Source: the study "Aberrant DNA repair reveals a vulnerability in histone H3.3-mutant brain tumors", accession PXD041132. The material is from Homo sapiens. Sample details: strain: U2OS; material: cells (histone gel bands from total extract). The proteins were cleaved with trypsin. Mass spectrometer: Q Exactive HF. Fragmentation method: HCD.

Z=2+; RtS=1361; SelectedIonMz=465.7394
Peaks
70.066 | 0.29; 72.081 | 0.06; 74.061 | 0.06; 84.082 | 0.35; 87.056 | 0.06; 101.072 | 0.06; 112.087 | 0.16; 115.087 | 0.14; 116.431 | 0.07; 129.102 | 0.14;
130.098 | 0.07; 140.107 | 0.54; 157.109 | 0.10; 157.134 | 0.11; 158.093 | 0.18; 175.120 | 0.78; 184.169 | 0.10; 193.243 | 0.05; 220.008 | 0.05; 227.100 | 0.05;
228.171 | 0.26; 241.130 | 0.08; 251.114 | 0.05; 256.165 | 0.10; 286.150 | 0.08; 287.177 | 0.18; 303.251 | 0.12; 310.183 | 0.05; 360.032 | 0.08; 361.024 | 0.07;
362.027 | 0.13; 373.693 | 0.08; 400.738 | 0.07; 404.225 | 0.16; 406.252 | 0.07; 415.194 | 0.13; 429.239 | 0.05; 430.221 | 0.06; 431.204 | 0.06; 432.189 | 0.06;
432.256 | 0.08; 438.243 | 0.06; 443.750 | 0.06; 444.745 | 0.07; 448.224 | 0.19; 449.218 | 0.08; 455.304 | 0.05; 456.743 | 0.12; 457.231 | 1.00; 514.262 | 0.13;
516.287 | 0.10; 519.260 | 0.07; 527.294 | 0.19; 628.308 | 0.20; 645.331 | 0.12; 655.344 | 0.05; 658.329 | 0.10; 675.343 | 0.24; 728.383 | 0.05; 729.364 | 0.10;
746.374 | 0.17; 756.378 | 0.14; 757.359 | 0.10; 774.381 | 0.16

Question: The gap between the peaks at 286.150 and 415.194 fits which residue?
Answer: Delta = 129.044; match: glutamate (E) (residue mass 129.043).

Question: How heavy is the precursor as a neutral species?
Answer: It is 929.464 Da, since (m/z − 1.00728) × 2 gives that value.

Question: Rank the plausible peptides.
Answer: REEVNQR (confident)

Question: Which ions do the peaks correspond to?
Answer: 457.231 parent-17^2+, 175.120 y1, 628.308 b5, 158.093 y1-17, 774.381 y6, 112.087 Imm-R-17, 756.378 b6, 415.194 b3, 514.262 b4, 645.331 y5, 456.743 parent-18^2+, 757.359 y6-17, 516.287 y4, 157.109 y1-18, 286.150 b2, 87.056 Imm-N, 72.081 Imm-V, 101.072 Imm-Q

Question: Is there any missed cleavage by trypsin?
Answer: The enzyme failed to cut after R1, giving a count of 1.